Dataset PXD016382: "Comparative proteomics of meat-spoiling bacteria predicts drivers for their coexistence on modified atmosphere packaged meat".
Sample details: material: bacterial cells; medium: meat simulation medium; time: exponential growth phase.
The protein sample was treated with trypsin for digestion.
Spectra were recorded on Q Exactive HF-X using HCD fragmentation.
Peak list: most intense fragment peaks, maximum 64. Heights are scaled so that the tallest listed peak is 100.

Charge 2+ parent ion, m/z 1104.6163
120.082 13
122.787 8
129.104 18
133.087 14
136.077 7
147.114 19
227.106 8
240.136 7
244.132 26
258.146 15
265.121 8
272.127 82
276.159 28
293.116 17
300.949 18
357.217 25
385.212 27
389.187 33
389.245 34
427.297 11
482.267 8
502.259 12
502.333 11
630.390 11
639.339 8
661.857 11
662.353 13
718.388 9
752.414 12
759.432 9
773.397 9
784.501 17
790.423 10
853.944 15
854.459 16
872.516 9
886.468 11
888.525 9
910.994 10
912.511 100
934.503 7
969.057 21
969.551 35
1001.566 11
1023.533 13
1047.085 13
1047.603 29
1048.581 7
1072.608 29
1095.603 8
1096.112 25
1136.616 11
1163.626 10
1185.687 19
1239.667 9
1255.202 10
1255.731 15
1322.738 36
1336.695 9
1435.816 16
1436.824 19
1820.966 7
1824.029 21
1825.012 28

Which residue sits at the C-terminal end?
That is lysine (K).

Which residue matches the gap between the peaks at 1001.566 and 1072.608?
The match is alanine (A): gap 71.042, residue mass 71.037.

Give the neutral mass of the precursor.
Applying (m/z − 1.00728) × 2 yields 2207.218 Da.

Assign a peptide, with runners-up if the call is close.
#1 N[+0.9840]GVLPYQLHLAELEQIIEK	very high, 98%

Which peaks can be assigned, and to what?
y1-H2O at 129.104, immonium Y at 136.077, y1 at 147.114, a3 at 244.132, y2-H2O at 258.146, b3 at 272.127, y2 at 276.159, a4 at 357.217, b4 at 385.212, internal PYQ at 389.187, y3 at 389.245, b5 at 482.267, y4 at 502.333, y5 at 630.390, internal PYQLHL at 752.414, y6 at 759.432, b7 at 773.397, b15++ at 853.944, y7 at 872.516, b8 at 886.468, y15++ at 912.511, y16++ at 969.057, y16++ isotope at 969.551, y8 at 1001.566, b9 at 1023.533, y18++ at 1047.085, y9 at 1072.608, precursor-H2O++ at 1095.603, precursor-NH3++ at 1096.112, b10 at 1136.616, y10 at 1185.687, y11 at 1322.738, b12 at 1336.695, y12 at 1435.816, y12 isotope at 1436.824, y15 at 1824.029

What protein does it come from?
CRISPR-associated endonuclease Cas9 (cas9, A0A9Q3SXR2, Leuconostoc gasicomitatum), residues 414 to 432.

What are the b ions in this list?
b3, b4, b5, b7, b8, b9, b10, b12 and b15.

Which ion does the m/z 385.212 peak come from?
The annotation at m/z 385.212 is b4, which stands for the first 4 residues (NGVL), charge 1+.